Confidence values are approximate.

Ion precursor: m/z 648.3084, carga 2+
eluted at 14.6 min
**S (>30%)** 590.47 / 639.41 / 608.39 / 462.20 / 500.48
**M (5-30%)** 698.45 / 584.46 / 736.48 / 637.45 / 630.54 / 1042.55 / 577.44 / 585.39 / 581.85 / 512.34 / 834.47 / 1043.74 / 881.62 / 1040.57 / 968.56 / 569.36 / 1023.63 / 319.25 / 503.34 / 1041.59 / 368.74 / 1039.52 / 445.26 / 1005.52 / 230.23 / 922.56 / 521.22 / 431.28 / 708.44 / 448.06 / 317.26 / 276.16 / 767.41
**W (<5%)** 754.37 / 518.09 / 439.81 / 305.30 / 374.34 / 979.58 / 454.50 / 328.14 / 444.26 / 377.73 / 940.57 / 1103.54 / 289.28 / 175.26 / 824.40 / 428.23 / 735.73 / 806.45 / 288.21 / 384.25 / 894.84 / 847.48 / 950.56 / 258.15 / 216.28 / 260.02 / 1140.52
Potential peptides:
- (tmt)-SGGS(ph)HVWTR [0.99]
Mods: a TMT 6/10/11-plex tag on the N-terminus and phosphorylation on S4 | Chemical formula: C50[13C]4H84N16[15N]O18P | Error: +0.0 ppm | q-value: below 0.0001 | Protein: Chromatin remodeling regulator CECR2 (CECR2, Q9BXF3) | Location: 568-576 | Species: Homo sapiens
Fragment assignments:
m/z 175.26: y1
m/z 276.16: y2
m/z 289.28: a1
m/z 317.26: b1
m/z 319.25: b5-H3PO4++
m/z 374.34: b2
m/z 431.28: b3
m/z 444.26: y3-H2O
m/z 445.26: y3-NH3
m/z 462.20: y3
m/z 500.48: b4-H3PO4
m/z 512.34: b8-H3PO4++
m/z 637.45: b5-H3PO4
m/z 639.41: parent-H2O++
m/z 698.45: y5
m/z 736.48: b6-H3PO4
m/z 767.41: y6-H3PO4
m/z 806.45: a6
m/z 824.40: y7-H3PO4
m/z 834.47: b6
m/z 847.48: y6-H2O
m/z 881.62: y8-H3PO4
m/z 979.58: y8
m/z 1023.63: b8-H3PO4
m/z 1103.54: b8-H2O

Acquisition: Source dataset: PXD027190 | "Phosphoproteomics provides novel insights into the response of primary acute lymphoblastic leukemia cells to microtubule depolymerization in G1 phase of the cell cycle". The sample material stems from Homo sapiens. The study asks which protein expression and phosphorylation changes follow microtubule depolymerization by vincristine in G1-phase primary acute lymphoblastic leukemia cells. Elutriated G1 cells were treated with vehicle or vincristine for 12 h, with or without palbociclib pretreatment to block death induction, in biological triplicate and measured by TMT-multiplexed phosphoproteomics and total proteomics. Recorded for this sample: strain: ALL-5 primary acute lymphoblastic leukemia cells; material: cells (G1 phase, elutriated); health: acute lymphoblastic leukemia; medium: Iscove's Modified Dulbecco's Medium with supplements; extract: phosphopeptide enriched (TiO2 and Fe-NTA). Enzymatic digestion was performed using trypsin. The data come from Orbitrap Fusion Lumos. Fragment tolerance: 0.5 m/z.